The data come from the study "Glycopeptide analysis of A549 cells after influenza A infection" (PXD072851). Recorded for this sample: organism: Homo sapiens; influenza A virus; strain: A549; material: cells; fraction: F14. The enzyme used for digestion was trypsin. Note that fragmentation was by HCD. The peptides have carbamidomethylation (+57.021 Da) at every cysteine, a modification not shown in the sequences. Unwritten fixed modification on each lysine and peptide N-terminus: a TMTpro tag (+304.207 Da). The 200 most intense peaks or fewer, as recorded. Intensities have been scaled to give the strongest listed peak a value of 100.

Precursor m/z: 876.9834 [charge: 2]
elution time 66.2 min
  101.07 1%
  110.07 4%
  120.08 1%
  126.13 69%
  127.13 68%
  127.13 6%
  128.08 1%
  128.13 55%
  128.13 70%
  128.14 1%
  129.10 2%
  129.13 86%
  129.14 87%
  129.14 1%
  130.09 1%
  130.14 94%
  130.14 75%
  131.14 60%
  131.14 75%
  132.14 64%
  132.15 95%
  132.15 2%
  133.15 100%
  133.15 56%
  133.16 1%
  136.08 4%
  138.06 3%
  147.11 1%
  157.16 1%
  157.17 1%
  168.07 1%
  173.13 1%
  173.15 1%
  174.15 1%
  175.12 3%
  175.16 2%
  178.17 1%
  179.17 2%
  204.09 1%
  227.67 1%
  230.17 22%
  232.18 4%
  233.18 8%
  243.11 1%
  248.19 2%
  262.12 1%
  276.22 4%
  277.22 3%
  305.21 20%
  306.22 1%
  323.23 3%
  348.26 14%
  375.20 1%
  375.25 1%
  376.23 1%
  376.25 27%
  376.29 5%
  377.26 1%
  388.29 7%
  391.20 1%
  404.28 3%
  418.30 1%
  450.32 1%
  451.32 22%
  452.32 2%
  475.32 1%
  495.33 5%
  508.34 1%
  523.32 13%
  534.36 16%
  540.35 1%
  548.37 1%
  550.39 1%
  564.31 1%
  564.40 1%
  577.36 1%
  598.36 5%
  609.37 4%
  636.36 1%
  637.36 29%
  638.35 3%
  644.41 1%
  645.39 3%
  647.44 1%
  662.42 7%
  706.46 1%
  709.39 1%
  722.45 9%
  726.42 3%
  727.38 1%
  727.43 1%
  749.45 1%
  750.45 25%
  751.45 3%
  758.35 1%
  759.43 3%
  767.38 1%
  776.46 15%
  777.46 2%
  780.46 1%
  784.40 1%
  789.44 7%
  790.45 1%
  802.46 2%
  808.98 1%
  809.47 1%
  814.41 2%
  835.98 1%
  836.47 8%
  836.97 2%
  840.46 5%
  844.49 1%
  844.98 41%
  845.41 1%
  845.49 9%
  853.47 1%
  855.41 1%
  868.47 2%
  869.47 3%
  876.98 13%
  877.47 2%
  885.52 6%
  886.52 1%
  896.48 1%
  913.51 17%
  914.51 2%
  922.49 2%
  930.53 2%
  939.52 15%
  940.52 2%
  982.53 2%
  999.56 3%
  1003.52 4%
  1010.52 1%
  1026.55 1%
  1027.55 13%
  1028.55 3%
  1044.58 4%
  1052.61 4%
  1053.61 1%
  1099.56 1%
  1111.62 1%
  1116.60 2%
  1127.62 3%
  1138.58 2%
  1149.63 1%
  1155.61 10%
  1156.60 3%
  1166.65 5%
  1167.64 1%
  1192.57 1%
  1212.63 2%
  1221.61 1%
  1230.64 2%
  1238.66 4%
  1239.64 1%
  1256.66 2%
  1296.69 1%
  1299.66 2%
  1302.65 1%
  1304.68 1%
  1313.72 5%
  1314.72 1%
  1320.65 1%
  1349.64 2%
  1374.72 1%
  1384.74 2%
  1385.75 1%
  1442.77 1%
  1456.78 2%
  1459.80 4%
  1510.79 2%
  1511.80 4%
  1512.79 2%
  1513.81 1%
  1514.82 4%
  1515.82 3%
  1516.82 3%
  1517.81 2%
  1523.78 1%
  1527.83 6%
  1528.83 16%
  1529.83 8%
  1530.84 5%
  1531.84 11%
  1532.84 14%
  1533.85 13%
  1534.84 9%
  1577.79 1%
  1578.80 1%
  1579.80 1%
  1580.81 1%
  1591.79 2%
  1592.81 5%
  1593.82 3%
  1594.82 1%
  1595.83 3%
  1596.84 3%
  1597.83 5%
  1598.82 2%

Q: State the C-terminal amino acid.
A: K = lysine.

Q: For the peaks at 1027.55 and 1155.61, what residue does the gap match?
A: The residue matching the gap of 128.06 is glutamine (Q), residue mass 128.06.

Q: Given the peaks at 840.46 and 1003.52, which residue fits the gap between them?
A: They sit 163.06 apart, and that matches tyrosine (Y) (residue mass 163.06).

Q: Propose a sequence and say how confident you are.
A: AFNLYNQM(+15.99)K, 0.99

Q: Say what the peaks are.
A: 101.07 [imm(Q)], 120.08 [imm(F)], 126.13 [reporter ion], 127.13 [reporter ion], 127.13 [reporter ion], 128.13 [reporter ion], 128.13 [reporter ion], 128.14 [reporter ion], 129.13 [reporter ion], 129.14 [reporter ion], 129.14 [reporter ion], 130.14 [reporter ion], 130.14 [reporter ion], 131.14 [reporter ion], 131.14 [reporter ion], 132.14 [reporter ion], 132.15 [reporter ion], 132.15 [reporter ion], 133.15 [reporter ion], 133.15 [reporter ion], 133.16 [reporter ion], 136.08 [imm(Y)], 305.21 [intact tag], 306.22 [intact tag+i], 348.26 [a1], 375.20 [internal-FNL], 376.25 [b1], 377.26 [b1+i], 391.20 [internal-NLY], 451.32 [y1], 452.32 [y1+i], 495.33 [a2], 523.32 [b2], 534.36 [y2-CH4SO], 598.36 [y2], 609.37 [a3], 637.36 [b3], 662.42 [y3-CH4SO], 709.39 [y3-NH3], 722.45 [a4], 726.42 [y3], 750.45 [b4], 751.45 [b4+i], 776.46 [y4-CH4SO], 777.46 [y4-CH4SO+i], 840.46 [y4], 844.98 [precursor-CH4SO(2+)], 845.49 [precursor-CH4SO(2+)+i], 868.47 [precursor-NH3(2+)], 876.98 [precursor(2+)], 885.52 [a5], 886.52 [a5+i], 896.48 [b5-NH3], 913.51 [b5], 914.51 [b5+i], 939.52 [y5-CH4SO], 940.52 [y5-CH4SO+i], 999.56 [a6], 1003.52 [y5], 1010.52 [b6-NH3], 1027.55 [b6], 1052.61 [y6-CH4SO], 1053.61 [y6-CH4SO+i], 1116.60 [y6], 1127.62 [a7], 1138.58 [b7-NH3], 1155.61 [b7], 1166.65 [y7-CH4SO], 1230.64 [y7], 1238.66 [b8-CH4SO], 1302.65 [b8], 1313.72 [y8-CH4SO], 1314.72 [y8-CH4SO+i]

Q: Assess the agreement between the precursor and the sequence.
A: Calc. m/z 876.9836, error -0.2 ppm.

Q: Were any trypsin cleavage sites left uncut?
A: Zero.

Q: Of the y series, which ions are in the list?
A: y1, y2, y3, y4, y5, y6 and y7.

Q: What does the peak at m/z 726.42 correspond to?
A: The peak at m/z 726.42 is the ion y3, which here means the last 3 residues (QMK), charge 1+.